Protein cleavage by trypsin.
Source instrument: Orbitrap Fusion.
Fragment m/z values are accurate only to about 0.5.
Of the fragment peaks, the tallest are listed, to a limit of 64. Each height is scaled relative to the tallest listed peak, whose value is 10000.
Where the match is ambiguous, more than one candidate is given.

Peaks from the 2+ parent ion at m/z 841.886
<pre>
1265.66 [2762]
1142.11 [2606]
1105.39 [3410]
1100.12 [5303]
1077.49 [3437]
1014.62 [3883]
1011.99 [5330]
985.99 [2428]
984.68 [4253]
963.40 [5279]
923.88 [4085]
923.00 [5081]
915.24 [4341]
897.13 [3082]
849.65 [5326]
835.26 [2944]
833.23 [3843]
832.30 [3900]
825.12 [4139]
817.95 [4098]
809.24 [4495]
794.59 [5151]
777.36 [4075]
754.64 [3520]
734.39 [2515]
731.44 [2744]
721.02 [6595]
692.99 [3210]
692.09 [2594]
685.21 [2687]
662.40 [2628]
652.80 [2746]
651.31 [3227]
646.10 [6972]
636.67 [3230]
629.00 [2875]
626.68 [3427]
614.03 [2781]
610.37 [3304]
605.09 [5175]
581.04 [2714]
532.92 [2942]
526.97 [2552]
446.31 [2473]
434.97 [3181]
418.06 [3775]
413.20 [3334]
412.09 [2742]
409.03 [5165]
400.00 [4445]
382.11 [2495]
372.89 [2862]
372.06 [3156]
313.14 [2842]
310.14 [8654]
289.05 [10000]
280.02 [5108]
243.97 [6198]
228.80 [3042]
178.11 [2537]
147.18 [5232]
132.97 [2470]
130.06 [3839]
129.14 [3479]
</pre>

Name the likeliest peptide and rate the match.
C(+57.02)QEC(+57.02)GAQQVNVVYK
ID confidence: 99%
Next best: -

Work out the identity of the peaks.
129.14 -> y1-H2O+; 132.97 -> a1+; 147.18 -> y1+; 289.05 -> b2+; 310.14 -> y2+; 400.00 -> b3-H2O+; 409.03 -> y3+; 418.06 -> b3+; 849.65 -> y7+; 1105.39 -> y10+; 1265.66 -> y11+

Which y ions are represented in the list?
y1, y2, y3, y7, y10 and y11.

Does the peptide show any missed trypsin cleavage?
No.